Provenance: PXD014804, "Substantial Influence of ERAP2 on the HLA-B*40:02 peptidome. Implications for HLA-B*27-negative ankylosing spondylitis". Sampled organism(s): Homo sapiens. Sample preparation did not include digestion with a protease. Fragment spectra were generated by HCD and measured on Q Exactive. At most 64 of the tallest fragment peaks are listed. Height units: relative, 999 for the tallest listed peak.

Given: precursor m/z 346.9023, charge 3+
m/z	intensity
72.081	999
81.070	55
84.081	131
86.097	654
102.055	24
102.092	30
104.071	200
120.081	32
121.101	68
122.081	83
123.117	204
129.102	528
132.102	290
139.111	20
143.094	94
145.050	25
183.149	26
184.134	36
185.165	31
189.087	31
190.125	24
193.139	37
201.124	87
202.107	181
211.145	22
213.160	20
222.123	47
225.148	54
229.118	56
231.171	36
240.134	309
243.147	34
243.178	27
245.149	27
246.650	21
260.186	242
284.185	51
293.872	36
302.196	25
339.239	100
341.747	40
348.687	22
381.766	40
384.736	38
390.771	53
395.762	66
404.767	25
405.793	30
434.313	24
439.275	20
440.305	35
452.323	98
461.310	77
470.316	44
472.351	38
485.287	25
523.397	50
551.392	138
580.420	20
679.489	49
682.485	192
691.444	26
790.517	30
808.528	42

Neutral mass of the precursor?
1037.685 Da, found by subtracting 1.00728 from the m/z and multiplying the difference by 3.

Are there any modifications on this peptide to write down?
Modifications to report: none.

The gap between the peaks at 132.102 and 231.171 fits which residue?
The step is 99.069; valine (V) has residue mass 99.068 and matches it.

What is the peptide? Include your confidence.
VEKPLKLVL, 0.99

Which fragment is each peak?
[(72.081, "immonium V"), (86.097, "immonium L/I"), (132.102, "y1"), (682.485, "y6"), (551.392, "int. PLKLV"), (84.081, "immonium K-NH3"), (339.239, "int. KPL"), (452.323, "int. PLKL"), (201.124, "a2"), (461.310, "y8-H2O 2+"), (395.762, "b7-H2O 2+"), (229.118, "b2"), (470.316, "y8 2+"), (808.528, "b7"), (341.747, "y6 2+"), (472.351, "y4"), (231.171, "y2"), (405.793, "y7 2+"), (790.517, "b7-H2O"), (183.149, "int. PL-CO"), (404.767, "b7 2+"), (102.055, "immonium E"), (211.145, "int. PL"), (213.160, "y2-H2O")]

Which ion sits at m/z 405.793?
m/z 405.793 is labelled y7 2+, which refers to the last 7 residues (KPLKLVL), charge 2+.

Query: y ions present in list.
y1, y2, y4, y6, y7 and y8.